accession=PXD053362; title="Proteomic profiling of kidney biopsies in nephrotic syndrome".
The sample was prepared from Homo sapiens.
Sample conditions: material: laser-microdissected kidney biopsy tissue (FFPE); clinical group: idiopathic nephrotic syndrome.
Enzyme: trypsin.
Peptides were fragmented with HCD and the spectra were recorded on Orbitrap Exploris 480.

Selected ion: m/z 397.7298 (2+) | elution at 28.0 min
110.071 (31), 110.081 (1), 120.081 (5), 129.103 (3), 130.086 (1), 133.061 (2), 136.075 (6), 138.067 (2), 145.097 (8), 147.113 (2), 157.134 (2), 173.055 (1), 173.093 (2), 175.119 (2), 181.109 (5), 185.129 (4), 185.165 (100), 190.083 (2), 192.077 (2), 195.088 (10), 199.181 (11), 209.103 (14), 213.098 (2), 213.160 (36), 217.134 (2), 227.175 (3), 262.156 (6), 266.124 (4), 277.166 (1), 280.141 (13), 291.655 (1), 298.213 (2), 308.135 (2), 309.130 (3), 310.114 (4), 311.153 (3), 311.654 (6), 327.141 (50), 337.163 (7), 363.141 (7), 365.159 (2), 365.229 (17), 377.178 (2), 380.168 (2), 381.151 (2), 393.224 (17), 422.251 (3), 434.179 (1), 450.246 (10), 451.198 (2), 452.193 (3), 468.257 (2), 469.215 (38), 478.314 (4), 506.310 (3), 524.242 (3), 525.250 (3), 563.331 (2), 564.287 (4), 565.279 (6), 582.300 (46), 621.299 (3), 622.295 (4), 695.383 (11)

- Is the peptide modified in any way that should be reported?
  None to report.

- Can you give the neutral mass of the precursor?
  793.445 Da, obtained as 2 × (m/z − 1.00728).

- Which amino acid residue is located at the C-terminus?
  It is asparagine (N).

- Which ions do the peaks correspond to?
  - y1, 133.061
- y2, 190.083
- y3, 327.141
- y5, 469.215
- y6, 582.300
- y6^2, 291.655
- y7, 695.383
- b2, 213.160
- y2-NH3, 173.055
- y3-H2O, 309.130
- y3-NH3, 310.114
- y4-H2O, 380.168
- y4-NH3, 381.151
- y5-NH3, 452.193
- y6-NH3, 565.279
- a2, 185.165
- int(IA-CO), 157.134
- int(AH-CO), 181.109
- int(IA), 185.129
- int(HG), 195.088
- int(LI-CO), 199.181
- int(AH), 209.103
- int(LI), 227.175
- int(AHG), 266.124
- int(AAH), 280.141
- int(LIA), 298.213
- int(AAHG), 337.163
- int(IAAH), 393.224
- Imm-H, 110.071

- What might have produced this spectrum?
    VLIAAHGN (prob. 99%)

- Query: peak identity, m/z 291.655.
  m/z 291.655 is assigned as y6^2, that is, the last 6 residues (IAAHGN), charge 2+.